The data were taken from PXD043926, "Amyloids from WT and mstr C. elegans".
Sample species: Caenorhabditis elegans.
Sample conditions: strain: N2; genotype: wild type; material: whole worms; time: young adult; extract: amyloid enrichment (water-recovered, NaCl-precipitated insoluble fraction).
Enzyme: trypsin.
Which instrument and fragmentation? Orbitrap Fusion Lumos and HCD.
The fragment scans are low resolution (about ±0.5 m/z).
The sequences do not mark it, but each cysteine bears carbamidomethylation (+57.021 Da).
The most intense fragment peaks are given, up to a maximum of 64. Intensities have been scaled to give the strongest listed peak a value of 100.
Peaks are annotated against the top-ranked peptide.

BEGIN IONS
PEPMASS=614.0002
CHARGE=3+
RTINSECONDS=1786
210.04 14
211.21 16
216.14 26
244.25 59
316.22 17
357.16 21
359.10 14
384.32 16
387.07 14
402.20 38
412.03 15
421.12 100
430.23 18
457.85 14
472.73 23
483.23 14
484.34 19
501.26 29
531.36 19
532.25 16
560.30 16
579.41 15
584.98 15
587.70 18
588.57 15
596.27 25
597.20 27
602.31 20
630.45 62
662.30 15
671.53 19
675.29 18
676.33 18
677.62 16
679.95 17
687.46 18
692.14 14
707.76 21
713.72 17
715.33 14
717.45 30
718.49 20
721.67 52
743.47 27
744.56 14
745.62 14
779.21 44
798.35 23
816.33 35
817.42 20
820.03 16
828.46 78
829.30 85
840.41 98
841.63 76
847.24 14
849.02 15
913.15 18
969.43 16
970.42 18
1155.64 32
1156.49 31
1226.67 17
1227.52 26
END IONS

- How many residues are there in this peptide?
  It contains 17 residues.

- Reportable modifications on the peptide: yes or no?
  No reportable modification.

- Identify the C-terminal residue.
  Lysine, symbol K.

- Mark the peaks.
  {"y2": 244.25, "y4-H2O": 384.32, "y4": 402.20, "y8++": 421.12, "b9++": 501.26, "y5": 531.36, "y6": 630.45, "y13++": 721.67, "y7": 743.47, "y7 isotope": 744.56, "y14++": 779.21, "y15++": 828.46, "y8": 840.41, "y9": 969.43, "y10": 1155.64, "y11": 1226.67}

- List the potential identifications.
  AIVDSKAWEPLVESAPK (99%)

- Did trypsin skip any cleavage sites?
  1 in total, after K6.

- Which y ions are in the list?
  y2, y4, y5, y6, y7, y8, y9, y10, y11, y13, y14 and y15.